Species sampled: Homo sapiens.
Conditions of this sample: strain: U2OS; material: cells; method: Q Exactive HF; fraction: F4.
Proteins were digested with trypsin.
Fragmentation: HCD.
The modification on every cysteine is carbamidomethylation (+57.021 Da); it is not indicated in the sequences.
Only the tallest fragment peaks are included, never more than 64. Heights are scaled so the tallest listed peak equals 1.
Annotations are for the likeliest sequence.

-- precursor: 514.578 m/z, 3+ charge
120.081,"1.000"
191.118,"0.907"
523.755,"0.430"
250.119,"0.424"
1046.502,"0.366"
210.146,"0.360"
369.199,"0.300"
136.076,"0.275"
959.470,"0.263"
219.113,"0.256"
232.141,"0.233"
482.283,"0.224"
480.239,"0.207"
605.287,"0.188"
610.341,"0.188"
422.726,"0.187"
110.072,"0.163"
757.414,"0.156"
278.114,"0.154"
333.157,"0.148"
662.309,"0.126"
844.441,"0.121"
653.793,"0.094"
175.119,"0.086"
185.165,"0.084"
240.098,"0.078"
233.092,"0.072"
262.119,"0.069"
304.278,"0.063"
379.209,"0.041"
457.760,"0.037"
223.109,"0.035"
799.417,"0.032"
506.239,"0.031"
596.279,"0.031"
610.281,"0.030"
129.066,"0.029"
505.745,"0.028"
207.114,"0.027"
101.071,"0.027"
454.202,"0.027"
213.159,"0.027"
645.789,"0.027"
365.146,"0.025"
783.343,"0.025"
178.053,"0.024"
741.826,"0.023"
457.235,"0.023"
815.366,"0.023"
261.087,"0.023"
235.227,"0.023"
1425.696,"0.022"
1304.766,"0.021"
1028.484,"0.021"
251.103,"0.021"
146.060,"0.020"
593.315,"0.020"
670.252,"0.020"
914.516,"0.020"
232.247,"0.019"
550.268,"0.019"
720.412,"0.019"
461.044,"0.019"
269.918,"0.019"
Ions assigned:
y1 +R: 175.119
y2 +G: 232.141
y3 +H: 369.199
y4 +I: 482.283
y5 +Q: 610.341
y6 +F: 757.414
y6^2: 379.209
y7 +S: 844.441
y7^2: 422.726
y8 +N(deam): 959.470
y8^2: 480.239
y9 +S: 1046.502
y9^2: 523.755
y10^2 +Y: 605.287
y11^2 +N: 662.309
b2 +AF: 219.113
b3 +N: 333.157
y5-17: 593.315
y9-18: 1028.484
y10-18^2: 596.279
y11-17^2: 653.793
a2: 191.118
int(YS-28): 223.109
int(YS-18): 233.092
int(NY-28): 250.119
int(YS): 251.103
int(FN): 262.119
int(NY): 278.114
int(NYS): 365.146
imm(Q): 101.071
imm(H): 110.072
imm(F): 120.081
imm(Y): 136.076
Best candidate: AFNYSN(deam)SFQIHGR [99%]
Modifications: deamidation on N6 | Chemical formula: C69H96N20O21 | Bonds covered: 11 of 12 | Source protein: Zinc finger protein 426 (ZNF426, Q9BUY5) | Residues: 316-328 | Observed mass: 1540.712 Da